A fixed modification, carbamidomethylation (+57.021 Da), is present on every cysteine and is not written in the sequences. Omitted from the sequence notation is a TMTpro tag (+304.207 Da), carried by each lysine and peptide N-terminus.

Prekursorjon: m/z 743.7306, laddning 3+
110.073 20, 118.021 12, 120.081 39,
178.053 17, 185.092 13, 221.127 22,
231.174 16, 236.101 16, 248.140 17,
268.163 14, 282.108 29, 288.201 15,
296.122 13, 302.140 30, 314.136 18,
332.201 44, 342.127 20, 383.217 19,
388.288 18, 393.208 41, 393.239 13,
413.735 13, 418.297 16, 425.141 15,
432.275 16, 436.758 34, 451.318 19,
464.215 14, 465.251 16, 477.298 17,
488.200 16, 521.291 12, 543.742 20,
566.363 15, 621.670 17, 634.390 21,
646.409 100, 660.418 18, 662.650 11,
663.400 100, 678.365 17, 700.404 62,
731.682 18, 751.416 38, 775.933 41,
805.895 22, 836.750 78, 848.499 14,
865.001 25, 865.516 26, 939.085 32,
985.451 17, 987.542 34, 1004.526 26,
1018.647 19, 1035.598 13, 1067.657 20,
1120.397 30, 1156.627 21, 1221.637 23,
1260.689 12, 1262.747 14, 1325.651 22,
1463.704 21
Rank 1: LLDPEDVDTTYPDK [0.90]
Mods: only the fixed ones; Elemental formula: C87[13C]14H159N17[15N]4O34; Mass error: -0.4 ppm; Cleavages seen: 6 of 13; Taxon: Homo sapiens; Observed mass: 2228.170 Da; Order taken from the database: L2-D3, P4-D6, V7-T10, P12-D13
Peak labels: 332.201 y3^2, 342.127 int. DPE, 413.735 y4^2, 418.297 b1, 451.318 y1, 646.409 b3, 663.400 y3, 987.542 b6

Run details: Organism of origin: Homo sapiens. The sample: run type: fraction series; material: spinal cord tissue; extract: high-pH reversed-phase peptide fraction; fraction: 56. Proteins were proteolysed with trypsin. MS2 spectra: HCD, acquired on Orbitrap Astral.